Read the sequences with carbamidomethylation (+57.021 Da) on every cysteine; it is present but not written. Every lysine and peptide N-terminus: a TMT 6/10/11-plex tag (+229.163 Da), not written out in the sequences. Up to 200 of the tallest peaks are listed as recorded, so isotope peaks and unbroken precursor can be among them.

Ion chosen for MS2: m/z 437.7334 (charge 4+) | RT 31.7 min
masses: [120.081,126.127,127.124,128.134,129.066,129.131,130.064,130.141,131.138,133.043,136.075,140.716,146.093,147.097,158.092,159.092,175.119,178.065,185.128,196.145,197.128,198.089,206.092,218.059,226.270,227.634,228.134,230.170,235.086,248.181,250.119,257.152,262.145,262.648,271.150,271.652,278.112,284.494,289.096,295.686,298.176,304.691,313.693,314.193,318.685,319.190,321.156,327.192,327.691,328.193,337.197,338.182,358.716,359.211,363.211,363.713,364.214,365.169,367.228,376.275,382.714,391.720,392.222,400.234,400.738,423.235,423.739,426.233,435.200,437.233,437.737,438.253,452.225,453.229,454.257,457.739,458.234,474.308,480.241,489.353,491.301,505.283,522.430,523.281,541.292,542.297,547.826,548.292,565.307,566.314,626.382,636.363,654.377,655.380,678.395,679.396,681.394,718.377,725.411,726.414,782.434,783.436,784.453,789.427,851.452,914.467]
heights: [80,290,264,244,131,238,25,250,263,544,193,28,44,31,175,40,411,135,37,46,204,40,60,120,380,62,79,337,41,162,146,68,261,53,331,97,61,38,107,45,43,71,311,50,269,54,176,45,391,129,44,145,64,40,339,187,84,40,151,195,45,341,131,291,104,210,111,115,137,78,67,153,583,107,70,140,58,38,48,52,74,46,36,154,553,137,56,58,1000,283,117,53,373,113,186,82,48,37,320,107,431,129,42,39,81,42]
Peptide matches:
1. HSSLAGCQIINYR | 99%
Formula: C72[13C]4H123N22[15N]O22S
Calculated monoisotopic mass: 1746.9038 Da
Error: +0.4 ppm
Explained intensity: 73%
Backbone bonds with an ion: 11 of 12
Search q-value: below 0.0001
Residues whose order the peaks leave open: C7-Q8
Marked peaks:
126.127 → tag reporter
127.124 → tag reporter
128.134 → tag reporter
129.066 → int. AG
129.131 → tag reporter
130.141 → tag reporter
131.138 → tag reporter
133.043 → Imm-C(cam)
136.075 → Imm-Y
158.092 → y1-NH3
175.119 → y1
185.128 → int. LA
218.059 → int. GC
227.634 → b2^2
228.134 → int. IN
230.170 → whole tag
250.119 → int. NY-CO
262.145 → b3-H2O^2
262.648 → b3-H2O^2 iso1
271.150 → b3^2
271.652 → b3^2 iso1
278.112 → int. NY
289.096 → int. CQ
318.685 → b4-H2O^2
321.156 → y2-NH3
327.691 → b4^2
328.193 → b4^2 iso1
338.182 → y2
363.211 → b5^2
363.713 → b5^2 iso1
364.214 → b5^2 iso2
367.228 → b1
382.714 → b6-H2O^2
391.720 → b6^2
392.222 → b6^2 iso1
435.200 → y3-NH3
452.225 → y3
453.229 → y3 iso1
454.257 → b2
523.281 → b3-H2O
541.292 → b3
542.297 → b3 iso1
565.307 → y4
566.314 → y4 iso1
626.382 → a4
636.363 → b4-H2O
654.377 → b4
655.380 → b4 iso1
678.395 → y5
679.396 → y5 iso1
725.411 → b5
726.414 → b5 iso1
782.434 → b6
783.436 → b6 iso1
789.427 → y6-NH3

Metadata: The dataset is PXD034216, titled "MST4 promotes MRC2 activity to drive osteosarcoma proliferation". The analysed material came from Homo sapiens. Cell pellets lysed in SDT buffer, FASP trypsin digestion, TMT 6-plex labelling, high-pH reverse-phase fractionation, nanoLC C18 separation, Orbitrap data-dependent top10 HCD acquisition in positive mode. Sample conditions: strain: SaOS-2; material: osteosarcoma cells; tmt mix: MST4 overexpression and empty vector control, three replicates each. The digest was prepared with trypsin. Precursors were fragmented using HCD; instrument: Orbitrap Fusion.